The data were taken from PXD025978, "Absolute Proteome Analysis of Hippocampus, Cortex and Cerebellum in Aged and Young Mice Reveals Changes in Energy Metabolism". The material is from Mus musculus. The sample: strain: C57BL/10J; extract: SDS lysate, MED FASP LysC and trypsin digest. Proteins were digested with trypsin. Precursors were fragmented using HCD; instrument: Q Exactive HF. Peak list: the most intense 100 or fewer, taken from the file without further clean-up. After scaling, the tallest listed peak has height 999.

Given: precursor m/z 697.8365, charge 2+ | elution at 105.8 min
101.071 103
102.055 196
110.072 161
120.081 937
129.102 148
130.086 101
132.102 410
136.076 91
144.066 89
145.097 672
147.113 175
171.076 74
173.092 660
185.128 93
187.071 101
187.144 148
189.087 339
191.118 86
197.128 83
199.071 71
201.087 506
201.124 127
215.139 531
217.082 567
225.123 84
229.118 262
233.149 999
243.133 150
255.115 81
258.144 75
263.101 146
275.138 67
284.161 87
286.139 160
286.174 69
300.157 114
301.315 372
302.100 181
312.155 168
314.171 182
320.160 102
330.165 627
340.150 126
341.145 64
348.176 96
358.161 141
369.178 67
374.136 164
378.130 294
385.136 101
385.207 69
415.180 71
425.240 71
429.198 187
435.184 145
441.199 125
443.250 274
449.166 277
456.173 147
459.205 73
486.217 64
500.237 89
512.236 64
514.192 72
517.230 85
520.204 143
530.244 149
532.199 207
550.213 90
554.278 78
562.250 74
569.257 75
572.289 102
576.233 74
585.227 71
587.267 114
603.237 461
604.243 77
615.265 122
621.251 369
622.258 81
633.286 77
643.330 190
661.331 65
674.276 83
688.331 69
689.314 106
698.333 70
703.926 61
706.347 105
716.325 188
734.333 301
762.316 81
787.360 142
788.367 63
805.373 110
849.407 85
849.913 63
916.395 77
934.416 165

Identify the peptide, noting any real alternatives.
{"TAFDDAIAELDTL": "99%"}

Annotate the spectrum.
[(132.102, "y1"), (233.149, "y2"), (348.176, "y3"), (173.092, "b2"), (320.160, "b3"), (435.184, "b4"), (550.213, "b5"), (621.251, "b6"), (734.333, "b7"), (805.373, "b8"), (934.416, "b9"), (215.139, "y2-H2O"), (330.165, "y3-H2O"), (443.250, "y4-H2O"), (572.289, "y5-H2O"), (643.330, "y6-H2O"), (532.199, "b5-H2O"), (603.237, "b6-H2O"), (716.325, "b7-H2O"), (787.360, "b8-H2O"), (916.395, "b9-H2O"), (145.097, "a2"), (185.128, "internal-AI"), (187.071, "internal-DA"), (189.087, "internal-DT-CO"), (199.071, "internal-DT-H2O"), (201.087, "internal-AE"), (201.124, "internal-LD-CO"), (217.082, "internal-DT"), (225.123, "internal-EL-H2O"), (229.118, "internal-LD"), (243.133, "internal-EL"), (263.101, "internal-FD"), (300.157, "internal-DAI"), (302.100, "internal-DDA"), (314.171, "internal-IAE"), (340.150, "internal-ELD-H2O"), (358.161, "internal-ELD"), (378.130, "internal-FDD"), (385.207, "internal-AIAE"), (415.180, "internal-DDAI"), (429.198, "internal-AELD"), (449.166, "internal-AFDD"), (459.205, "internal-ELDT"), (102.055, "imm E"), (120.081, "imm F"), (604.243, "b6-H2O isotope"), (622.258, "b6 isotope"), (788.367, "b8-H2O isotope")]

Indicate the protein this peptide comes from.
14-3-3 protein gamma (Ywhag, P61982), residues 199 to 211.

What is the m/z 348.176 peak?
The ion at m/z 348.176 is y3, corresponding to the last 3 residues (DTL), charge 1+.

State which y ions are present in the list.
y1, y2 and y3.